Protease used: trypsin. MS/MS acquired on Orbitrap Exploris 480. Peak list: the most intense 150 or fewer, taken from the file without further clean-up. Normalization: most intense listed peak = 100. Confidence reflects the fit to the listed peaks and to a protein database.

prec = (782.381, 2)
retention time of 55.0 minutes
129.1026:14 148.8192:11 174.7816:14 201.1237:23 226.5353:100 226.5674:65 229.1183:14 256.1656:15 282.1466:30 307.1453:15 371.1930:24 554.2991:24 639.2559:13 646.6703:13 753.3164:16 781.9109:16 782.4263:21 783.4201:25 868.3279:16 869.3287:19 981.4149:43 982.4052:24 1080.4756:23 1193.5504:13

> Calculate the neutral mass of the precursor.
From (m/z − 1.00728) × 2 we get 1562.747 Da.

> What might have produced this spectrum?
EVAALVIDNGSGMC[Carbamidomethyl]K
Match probability: 99%

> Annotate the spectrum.
307.15 (y2 +C[Carbamidomethyl]K), 639.26 (y6), 753.32 (y7 +N), 868.33 (y8 +D), 981.41 (y9 +I), 1080.48 (y10 +V), 1193.55 (y11 +L), 229.12 (b2 +EV), 371.19 (b4 +AA), 129.10 (y1-H2O), 282.15 (b3-H2O), 201.12 (a2), 256.17 (AAL internal)

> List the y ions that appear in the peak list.
y2, y6, y7, y8, y9, y10 and y11.